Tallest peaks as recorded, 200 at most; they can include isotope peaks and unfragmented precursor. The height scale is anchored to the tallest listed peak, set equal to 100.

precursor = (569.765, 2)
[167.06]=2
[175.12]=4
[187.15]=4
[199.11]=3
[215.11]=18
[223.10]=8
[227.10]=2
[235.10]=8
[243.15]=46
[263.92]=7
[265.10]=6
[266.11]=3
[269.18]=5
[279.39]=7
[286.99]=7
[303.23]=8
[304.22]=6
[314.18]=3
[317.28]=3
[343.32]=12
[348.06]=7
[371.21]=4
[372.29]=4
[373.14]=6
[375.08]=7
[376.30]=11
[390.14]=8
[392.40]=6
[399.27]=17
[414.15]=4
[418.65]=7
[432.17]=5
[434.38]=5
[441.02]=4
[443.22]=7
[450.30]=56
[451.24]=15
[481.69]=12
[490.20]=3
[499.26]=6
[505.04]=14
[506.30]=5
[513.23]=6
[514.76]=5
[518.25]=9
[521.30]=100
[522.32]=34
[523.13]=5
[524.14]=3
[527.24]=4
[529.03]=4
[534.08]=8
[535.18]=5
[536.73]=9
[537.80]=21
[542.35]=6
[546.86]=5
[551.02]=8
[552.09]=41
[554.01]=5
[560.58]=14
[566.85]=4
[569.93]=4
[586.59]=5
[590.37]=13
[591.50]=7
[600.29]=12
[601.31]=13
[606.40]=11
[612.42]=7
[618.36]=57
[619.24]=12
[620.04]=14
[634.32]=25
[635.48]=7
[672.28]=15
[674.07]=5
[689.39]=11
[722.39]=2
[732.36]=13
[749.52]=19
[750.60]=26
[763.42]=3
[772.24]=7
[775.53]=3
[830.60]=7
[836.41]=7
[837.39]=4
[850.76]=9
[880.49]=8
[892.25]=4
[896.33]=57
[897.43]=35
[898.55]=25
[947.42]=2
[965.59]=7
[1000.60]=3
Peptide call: LEM(+15.99)DLAM(+15.99)QR (confidence 99%)
Modifications: oxidation on M3 and oxidation on M7; Formula: C45H79N13O17S2; Calculated monoisotopic mass: 1137.5158 Da; Precursor neutral mass: 1137.515 Da; Order not shown by the fragments: L1-E2
Ions assigned: 175.12 (y1) | 215.11 (a2) | 243.15 (b2) | 303.23 (y2) | 390.14 (b3) | 450.30 (y3) | 451.24 (y3 M+1) | 505.04 (b4) | 521.30 (y4) | 522.32 (y4 M+1) | 600.29 (b5-H2O) | 618.36 (b5) | 619.24 (b5 M+1) | 634.32 (y5) | 635.48 (y5 M+1) | 689.39 (b6) | 732.36 (y6-NH3) | 749.52 (y6) | 836.41 (b7) | 837.39 (b7 M+1) | 896.33 (y7) | 897.43 (y7 M+1) | 947.42 (b8-NH3)

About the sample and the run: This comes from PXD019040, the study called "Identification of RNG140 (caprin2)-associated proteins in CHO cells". Sample species: Rattus norvegicus. The sample: strain: CHO; material: cells; genotype: stable expression of RNG140-GFP; treatment: anti-GFP immunoprecipitation; extract: immunoprecipitate, in-gel trypsin digest. Protease used: trypsin. Instrument of acquisition: LTQ Orbitrap Elite. Fragment tolerance: 0.5 m/z.